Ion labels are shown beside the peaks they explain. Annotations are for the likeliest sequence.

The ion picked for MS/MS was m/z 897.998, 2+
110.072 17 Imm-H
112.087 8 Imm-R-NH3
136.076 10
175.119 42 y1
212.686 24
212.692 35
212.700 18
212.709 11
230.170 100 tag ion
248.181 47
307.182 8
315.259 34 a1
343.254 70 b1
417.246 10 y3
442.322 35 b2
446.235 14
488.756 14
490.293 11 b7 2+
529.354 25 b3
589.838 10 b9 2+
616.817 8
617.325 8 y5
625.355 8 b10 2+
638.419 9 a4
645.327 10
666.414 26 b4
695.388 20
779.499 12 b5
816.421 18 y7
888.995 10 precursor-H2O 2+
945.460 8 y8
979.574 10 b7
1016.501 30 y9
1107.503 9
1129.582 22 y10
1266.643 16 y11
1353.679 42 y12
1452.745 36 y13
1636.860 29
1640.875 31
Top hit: (+229.16)-IVSHLAEAQAELER
Chance of being right: 99%
Next best: n/a
Modifications: a TMT 6/10/11-plex tag on the N-terminus
Calculated monoisotopic mass: 1793.9839 Da
Intensity explained: 68%
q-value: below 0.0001
Protein: Histidinol dehydrogenase (hisD, Q5MZ26)
Protein's organism: Synechococcus sp.
Residues whose order the peaks leave open: A8-Q9, L12-E13

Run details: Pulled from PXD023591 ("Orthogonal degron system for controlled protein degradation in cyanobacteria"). Taxonomy: Synechococcus elongatus PCC 7942 = FACHB-805. The proteins underwent trypsin digestion.